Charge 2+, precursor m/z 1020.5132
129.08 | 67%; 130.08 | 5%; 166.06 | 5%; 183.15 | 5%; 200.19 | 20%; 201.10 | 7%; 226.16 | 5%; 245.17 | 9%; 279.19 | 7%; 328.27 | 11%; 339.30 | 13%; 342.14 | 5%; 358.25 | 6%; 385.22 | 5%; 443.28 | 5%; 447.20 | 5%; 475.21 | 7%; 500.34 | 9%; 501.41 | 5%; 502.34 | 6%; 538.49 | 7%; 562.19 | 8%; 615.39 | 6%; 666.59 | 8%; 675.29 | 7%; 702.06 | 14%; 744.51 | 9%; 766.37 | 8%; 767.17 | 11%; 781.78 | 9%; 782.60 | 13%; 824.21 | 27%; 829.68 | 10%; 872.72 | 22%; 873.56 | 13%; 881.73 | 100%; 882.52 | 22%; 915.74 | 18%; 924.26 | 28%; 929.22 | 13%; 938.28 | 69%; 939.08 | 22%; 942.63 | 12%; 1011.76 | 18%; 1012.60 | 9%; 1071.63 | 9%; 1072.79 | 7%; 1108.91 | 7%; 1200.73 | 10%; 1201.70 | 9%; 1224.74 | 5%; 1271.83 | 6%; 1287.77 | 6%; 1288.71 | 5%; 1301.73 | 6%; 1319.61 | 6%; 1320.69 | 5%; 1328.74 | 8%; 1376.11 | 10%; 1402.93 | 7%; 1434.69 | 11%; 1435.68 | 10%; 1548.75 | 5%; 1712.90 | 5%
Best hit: AKKPIKYLEESDEDDLF
ID confidence: almost certain, 99%
Alternatives: none found
Mods: none | Calculated monoisotopic mass: 2039.0099 Da | Intensity explained: 45% | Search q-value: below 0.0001 | Protein: DNA topoisomerase 2-alpha (TOP2A, P11388) | Protein positions: 1515-1531 | Protein's organism: Homo sapiens | Measured neutral mass: 2039.012 Da | Order taken from the database: A1-K2, P4-I5, E13-D14
Ions assigned: 881.73 b15++, 938.28 b16++, 824.21 b14++, 200.19 b2, 1011.76 prec-H2O++, 702.06 b12++, 942.63 b8, 328.27 b3, 829.68 b7, 1200.73 b10, 1201.70 b10 M+1, 1071.63 b9, 666.59 b6, 279.19 y2, 1072.79 b9 M+1, 538.49 b5, 1402.93 b12, 1287.77 b11, 183.15 b2-NH3, 166.06 y1, 1288.71 b11 M+1, 1712.90 y14

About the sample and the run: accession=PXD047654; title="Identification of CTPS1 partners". The sample material stems from Homo sapiens. Recorded for this sample: strain: HEK293T; material: cells; extract: GFP-Trap immunoprecipitate, on-bead tryptic digest. The protease here was trypsin. Instrument and fragmentation method: Orbitrap Fusion, HCD. MS2 resolution: low (0.5 m/z tolerance).